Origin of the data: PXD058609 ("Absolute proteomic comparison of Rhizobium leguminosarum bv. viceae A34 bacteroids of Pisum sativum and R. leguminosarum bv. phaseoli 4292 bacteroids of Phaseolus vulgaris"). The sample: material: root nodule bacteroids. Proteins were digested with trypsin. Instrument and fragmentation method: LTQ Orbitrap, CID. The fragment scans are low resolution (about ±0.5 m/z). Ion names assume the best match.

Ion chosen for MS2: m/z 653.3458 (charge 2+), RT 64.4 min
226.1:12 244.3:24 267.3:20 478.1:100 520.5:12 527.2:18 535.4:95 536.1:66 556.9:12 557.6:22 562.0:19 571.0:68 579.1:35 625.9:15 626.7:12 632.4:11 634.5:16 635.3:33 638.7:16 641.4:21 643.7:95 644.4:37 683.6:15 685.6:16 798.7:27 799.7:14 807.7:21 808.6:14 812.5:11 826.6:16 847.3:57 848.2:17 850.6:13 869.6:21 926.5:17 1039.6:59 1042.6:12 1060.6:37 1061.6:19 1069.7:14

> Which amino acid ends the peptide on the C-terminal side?
F (phenylalanine).

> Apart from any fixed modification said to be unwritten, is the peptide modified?
The answer is no.

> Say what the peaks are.
y2 at 267.3; b11^2 at 520.5; b12^2 at 571.0; parent-H2O^2 at 644.4; b7 at 683.6; b8 at 812.5; y8 at 850.6; b9 at 869.6; b10 at 926.5; b11 at 1039.6

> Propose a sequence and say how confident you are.
ALAEAAREGGLTF (confidence 99%)

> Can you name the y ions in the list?
y2 and y8.

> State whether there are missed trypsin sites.
Yes, 1: after R7.

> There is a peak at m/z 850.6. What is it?
The peak at m/z 850.6 is the ion y8, which here means the last 8 residues (AREGGLTF), charge 1+.